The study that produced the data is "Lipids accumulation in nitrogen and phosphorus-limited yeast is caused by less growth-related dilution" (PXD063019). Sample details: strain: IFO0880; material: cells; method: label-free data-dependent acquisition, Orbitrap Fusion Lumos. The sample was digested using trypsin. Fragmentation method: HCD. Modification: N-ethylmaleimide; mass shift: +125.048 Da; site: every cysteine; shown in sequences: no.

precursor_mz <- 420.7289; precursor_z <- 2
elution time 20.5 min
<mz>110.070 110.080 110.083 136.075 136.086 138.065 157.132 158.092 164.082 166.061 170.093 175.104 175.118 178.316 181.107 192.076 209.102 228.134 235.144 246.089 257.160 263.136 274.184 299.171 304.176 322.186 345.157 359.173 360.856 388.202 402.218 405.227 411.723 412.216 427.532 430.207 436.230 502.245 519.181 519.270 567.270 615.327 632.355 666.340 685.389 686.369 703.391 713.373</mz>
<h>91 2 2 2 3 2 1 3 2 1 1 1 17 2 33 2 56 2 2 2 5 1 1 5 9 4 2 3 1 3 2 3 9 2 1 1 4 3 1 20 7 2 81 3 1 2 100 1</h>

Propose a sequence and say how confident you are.
- HAINMVR, probability 99%

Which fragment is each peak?
110.07 imm H | 158.09 y1-NH3 | 175.12 y1 | 181.11 a2 | 209.10 b2 | 228.13 int(IN) | 246.09 int(NM) | 257.16 y2-NH3 | 274.18 y2 | 299.17 int(AIN) | 304.18 b3-H2O | 322.19 b3 | 345.16 int(NMV) | 359.17 int(INM) | 388.20 y3-NH3 | 405.23 y3 | 411.72 precursor-H2O++ | 412.22 precursor-NH3++ | 436.23 b4 | 502.25 y4-NH3 | 519.27 y4 | 567.27 b5 | 615.33 y5-NH3 | 632.36 y5 | 666.34 b6 | 686.37 y6-NH3 | 703.39 y6

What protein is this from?
Bromo domain-containing protein (Rt10032_c09g3796, A0A511KHC4, Rhodotorula toruloides), residues 277 to 283; number of other genes with the same peptide: 4.

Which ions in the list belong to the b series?
b2, b3, b4, b5 and b6.

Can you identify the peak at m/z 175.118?
Assignment for m/z 175.118: y1, i.e. the last residue (R), charge 1+.